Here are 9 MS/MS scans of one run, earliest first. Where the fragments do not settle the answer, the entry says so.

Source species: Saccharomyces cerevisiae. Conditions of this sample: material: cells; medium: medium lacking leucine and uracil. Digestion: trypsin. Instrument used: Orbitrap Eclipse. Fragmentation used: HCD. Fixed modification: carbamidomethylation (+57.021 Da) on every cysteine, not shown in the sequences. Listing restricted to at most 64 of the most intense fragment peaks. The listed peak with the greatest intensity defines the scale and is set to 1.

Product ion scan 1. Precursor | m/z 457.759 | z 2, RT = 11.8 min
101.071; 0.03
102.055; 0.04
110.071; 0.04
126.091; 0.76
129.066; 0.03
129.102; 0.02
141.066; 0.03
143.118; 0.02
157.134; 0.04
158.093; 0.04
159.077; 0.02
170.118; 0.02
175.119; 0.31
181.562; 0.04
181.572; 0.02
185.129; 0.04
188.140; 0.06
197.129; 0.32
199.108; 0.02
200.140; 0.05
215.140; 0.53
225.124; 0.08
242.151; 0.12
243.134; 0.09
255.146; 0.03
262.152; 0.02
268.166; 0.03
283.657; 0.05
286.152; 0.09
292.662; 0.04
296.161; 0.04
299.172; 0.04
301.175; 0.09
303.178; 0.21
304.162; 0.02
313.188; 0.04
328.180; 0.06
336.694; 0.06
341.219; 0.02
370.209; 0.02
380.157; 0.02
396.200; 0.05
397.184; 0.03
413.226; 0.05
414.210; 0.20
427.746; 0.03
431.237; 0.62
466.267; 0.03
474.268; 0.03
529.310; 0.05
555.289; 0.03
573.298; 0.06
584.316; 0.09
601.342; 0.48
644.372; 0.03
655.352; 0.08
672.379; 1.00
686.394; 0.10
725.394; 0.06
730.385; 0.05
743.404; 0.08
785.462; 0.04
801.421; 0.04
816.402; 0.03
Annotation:
| m/z | ion |
|---|---|
| 175.12 | y1 |
| 303.18 | y2 |
| 431.24 | y3 |
| 601.34 | y4 |
| 301.18 | y4²⁺ |
| 672.38 | y5 |
| 336.69 | y5²⁺ |
| 785.46 | y6 |
| 243.13 | b2 |
| 158.09 | y1-NH3 |
| 286.15 | y2-NH3 |
| 413.23 | y3-H2O |
| 414.21 | y3-NH3 |
| 584.32 | y4-NH3 |
| 292.66 | y4-NH3²⁺ |
| 655.35 | y5-NH3 |
| 328.18 | y5-NH3²⁺ |
| 225.12 | b2-H2O |
| 296.16 | b3-H2O |
| 466.27 | b4-H2O |
| 102.06 | a1 |
| 215.14 | a2 |
| 157.13 | LA-CO internal |
| 185.13 | LA internal |
| 242.15 | AK[+42.0106] internal |
| 299.17 | K[+42.0106]Q internal |
| 370.21 | AK[+42.0106]Q internal |
| 101.07 | immonium Q |
| 126.09 | immonium K(ac)-NH3 |
| 143.12 | immonium K(ac) |
Rank 1: ELAK[+42.0106]QQR
Estimated probability: 0.98
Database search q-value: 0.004

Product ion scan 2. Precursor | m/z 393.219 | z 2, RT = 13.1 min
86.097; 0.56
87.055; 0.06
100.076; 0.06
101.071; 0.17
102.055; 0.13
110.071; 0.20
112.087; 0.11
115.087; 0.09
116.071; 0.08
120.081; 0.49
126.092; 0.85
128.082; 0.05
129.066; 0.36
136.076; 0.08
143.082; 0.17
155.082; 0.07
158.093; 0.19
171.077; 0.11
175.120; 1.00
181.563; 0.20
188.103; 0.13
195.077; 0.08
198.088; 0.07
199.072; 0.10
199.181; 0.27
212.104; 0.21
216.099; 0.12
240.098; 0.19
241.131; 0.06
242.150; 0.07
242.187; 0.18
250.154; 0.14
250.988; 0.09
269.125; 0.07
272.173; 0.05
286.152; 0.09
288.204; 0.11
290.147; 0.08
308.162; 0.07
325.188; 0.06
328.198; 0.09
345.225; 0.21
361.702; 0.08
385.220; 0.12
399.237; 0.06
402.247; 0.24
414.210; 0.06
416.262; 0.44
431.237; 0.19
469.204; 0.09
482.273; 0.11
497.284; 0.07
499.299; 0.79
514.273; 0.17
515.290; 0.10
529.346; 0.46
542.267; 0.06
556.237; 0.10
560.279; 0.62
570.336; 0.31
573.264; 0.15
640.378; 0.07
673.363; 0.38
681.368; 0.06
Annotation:
| m/z | ion |
|---|---|
| 175.12 | y1 |
| 288.20 | y2 |
| 402.25 | y3 |
| 499.30 | y4 |
| 250.15 | y4²⁺ |
| 570.34 | y5 |
| 216.10 | b2 |
| 158.09 | y1-NH3 |
| 385.22 | y3-NH3 |
| 482.27 | y4-NH3 |
| 198.09 | b2-H2O |
| 199.07 | b2-NH3 |
| 269.13 | b3-H2O |
| 87.06 | a1 |
| 188.10 | a2 |
| 325.19 | PNI internal |
| 86.10 | immonium L/I |
| 112.09 | immonium R-NH3 |
Rank 1: NTAPNIR
Estimated probability: 0.85
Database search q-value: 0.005

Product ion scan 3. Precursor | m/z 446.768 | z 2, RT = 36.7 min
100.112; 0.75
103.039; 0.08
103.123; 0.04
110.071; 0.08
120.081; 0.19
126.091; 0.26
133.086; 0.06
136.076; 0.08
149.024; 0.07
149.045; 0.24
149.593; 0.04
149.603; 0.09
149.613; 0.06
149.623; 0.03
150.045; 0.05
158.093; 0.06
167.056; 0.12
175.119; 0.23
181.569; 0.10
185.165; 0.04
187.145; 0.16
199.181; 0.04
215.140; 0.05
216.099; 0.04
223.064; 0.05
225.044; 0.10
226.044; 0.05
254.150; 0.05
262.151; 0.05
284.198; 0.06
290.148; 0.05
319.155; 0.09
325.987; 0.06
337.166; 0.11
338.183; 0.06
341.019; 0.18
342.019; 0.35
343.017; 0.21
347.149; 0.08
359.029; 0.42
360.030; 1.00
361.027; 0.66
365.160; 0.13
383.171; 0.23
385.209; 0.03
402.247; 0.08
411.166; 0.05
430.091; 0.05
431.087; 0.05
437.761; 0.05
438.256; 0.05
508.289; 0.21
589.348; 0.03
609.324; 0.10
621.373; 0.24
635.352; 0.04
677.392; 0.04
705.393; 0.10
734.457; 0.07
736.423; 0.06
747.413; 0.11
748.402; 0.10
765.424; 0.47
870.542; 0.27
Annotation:
| m/z | ion |
|---|---|
| 175.12 | y1 |
| 338.18 | y2 |
| 508.29 | y3 |
| 621.37 | y4 |
| 734.46 | y5 |
| 158.09 | y1-NH3 |
| 254.15 | b3-H2O |
| 437.76 | precursor-H2O²⁺ |
| 438.26 | precursor-NH3²⁺ |
| 126.09 | immonium K(ac)-NH3 |
| 136.08 | immonium Y |
Rank 1: GTLLK[+42.0106]YR
Estimated probability: 0.90
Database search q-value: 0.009

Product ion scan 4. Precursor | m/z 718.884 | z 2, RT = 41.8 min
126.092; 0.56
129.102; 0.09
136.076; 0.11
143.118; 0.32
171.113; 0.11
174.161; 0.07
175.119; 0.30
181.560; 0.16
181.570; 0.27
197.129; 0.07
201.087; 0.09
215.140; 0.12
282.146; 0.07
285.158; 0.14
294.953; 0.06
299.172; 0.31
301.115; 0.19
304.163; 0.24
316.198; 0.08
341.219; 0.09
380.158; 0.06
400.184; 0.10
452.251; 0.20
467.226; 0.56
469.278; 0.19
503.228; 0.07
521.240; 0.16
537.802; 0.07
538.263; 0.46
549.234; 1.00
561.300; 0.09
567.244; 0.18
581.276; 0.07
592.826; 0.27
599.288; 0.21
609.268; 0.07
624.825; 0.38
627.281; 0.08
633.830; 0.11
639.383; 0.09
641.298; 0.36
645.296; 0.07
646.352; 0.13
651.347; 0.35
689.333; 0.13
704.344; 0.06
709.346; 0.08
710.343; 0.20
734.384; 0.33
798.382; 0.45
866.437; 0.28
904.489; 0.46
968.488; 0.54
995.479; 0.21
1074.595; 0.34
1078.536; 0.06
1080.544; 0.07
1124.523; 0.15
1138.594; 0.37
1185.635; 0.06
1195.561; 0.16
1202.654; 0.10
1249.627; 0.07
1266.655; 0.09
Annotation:
| m/z | ion |
|---|---|
| 175.12 | y1 |
| 304.16 | y2 |
| 538.26 | y4 |
| 651.35 | y5 |
| 503.23 | b4 |
| 521.24 | y4-NH3 |
| 599.29 | b5-NH3 |
| 126.09 | immonium K(ac)-NH3 |
| 143.12 | immonium K(ac) |
Rank 1: QM[+15.9949]QVIK[+42.0106]IFSER
Estimated probability: 0.40

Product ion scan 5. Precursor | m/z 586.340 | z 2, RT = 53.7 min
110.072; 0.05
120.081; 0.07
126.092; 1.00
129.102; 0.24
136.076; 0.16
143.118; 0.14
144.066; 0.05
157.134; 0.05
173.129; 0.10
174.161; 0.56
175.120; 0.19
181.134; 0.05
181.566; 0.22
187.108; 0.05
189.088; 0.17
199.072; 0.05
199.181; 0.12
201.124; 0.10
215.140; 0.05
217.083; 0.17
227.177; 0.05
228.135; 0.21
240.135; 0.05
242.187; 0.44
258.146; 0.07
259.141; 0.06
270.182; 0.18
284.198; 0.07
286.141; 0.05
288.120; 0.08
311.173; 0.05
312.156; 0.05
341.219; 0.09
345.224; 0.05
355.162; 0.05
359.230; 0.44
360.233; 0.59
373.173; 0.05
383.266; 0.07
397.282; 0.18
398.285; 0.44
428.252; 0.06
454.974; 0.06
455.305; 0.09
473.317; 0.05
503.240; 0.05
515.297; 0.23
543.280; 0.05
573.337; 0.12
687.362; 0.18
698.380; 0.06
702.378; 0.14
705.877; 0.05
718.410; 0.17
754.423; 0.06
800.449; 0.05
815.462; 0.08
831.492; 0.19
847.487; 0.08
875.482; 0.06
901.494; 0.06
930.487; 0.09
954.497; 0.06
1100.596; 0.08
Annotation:
| m/z | ion |
|---|---|
| 175.12 | y1 |
| 573.34 | y4 |
| 702.38 | y5 |
| 815.46 | y6 |
| 258.15 | b2 |
| 240.14 | b2-H2O |
| 126.09 | immonium K(ac)-NH3 |
| 143.12 | immonium K(ac) |
Rank 1: EKVLEDK[+42.0106]LR
Estimated probability: 0.80

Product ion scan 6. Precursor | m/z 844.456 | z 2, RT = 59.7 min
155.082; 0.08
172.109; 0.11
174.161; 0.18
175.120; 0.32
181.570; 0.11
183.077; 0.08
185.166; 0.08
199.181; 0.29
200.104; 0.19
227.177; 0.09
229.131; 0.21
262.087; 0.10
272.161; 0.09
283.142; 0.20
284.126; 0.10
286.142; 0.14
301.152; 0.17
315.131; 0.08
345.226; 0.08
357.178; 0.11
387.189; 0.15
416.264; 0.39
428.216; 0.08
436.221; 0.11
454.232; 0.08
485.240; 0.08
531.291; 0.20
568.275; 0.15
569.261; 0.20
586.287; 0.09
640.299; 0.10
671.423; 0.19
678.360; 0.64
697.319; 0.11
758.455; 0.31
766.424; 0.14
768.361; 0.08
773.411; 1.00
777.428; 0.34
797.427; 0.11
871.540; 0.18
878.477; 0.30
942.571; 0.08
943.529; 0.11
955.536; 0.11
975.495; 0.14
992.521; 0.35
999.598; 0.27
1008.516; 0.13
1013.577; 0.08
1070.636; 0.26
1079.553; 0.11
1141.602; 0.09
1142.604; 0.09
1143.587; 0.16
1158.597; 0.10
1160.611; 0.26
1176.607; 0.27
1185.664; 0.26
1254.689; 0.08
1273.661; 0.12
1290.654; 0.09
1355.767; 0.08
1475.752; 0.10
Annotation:
| m/z | ion |
|---|---|
| 175.12 | y1 |
| 416.26 | y3 |
| 943.53 | y7 |
| 1273.66 | y10 |
| 1475.75 | y12 |
| 185.17 | a2 |
Rank 1: LVTTGCIDEK[+42.0106]ILQR
Estimated probability: 0.55

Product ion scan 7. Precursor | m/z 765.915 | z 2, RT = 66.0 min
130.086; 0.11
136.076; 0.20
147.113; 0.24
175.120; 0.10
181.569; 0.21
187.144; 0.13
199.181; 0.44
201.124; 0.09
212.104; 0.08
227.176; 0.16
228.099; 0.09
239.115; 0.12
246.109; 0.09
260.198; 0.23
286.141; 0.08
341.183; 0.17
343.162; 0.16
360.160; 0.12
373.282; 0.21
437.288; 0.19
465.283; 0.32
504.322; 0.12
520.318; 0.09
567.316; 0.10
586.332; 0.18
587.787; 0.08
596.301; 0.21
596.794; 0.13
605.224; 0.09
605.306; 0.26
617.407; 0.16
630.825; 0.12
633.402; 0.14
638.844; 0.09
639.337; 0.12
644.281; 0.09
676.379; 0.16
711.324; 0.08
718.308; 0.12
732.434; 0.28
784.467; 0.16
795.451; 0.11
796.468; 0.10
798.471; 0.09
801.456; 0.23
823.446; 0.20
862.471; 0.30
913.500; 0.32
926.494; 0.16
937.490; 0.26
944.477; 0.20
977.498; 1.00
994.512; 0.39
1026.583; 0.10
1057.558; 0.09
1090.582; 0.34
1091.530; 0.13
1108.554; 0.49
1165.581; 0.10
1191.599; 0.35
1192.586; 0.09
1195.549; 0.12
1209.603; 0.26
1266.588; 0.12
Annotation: nothing assigned
Rank 1: none found

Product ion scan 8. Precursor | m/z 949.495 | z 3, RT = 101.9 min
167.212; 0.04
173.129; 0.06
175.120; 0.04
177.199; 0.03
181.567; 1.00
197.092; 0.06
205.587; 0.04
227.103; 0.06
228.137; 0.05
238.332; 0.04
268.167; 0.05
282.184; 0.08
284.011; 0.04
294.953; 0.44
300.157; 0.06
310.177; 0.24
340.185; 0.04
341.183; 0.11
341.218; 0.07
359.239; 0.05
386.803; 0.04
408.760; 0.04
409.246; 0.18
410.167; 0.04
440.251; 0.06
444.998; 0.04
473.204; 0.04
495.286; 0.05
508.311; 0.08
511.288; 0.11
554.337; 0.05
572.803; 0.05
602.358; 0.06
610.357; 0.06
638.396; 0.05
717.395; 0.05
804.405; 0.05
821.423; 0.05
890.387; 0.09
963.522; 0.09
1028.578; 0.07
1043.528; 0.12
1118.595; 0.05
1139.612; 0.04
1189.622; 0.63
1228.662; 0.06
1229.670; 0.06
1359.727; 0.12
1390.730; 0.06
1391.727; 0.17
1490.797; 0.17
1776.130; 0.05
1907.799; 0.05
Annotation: nothing assigned
Rank 1: unidentified

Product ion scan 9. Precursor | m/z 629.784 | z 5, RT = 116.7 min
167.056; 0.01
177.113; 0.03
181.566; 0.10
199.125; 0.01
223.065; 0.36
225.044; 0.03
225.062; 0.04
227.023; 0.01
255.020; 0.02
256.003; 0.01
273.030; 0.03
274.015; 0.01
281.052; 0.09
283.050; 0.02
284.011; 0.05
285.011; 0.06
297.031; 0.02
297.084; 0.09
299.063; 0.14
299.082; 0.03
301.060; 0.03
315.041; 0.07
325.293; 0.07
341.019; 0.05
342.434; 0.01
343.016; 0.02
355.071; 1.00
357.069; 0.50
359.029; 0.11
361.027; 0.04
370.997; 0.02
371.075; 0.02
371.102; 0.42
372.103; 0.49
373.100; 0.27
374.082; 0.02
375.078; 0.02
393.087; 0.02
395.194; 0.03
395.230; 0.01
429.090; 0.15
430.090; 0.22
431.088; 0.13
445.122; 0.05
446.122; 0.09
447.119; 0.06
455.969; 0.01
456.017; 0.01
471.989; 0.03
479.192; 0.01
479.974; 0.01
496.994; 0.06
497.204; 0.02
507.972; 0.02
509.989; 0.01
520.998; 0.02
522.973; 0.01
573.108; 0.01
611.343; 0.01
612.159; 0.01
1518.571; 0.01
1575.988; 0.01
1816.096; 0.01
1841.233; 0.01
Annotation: nothing assigned
Rank 1: no reliable match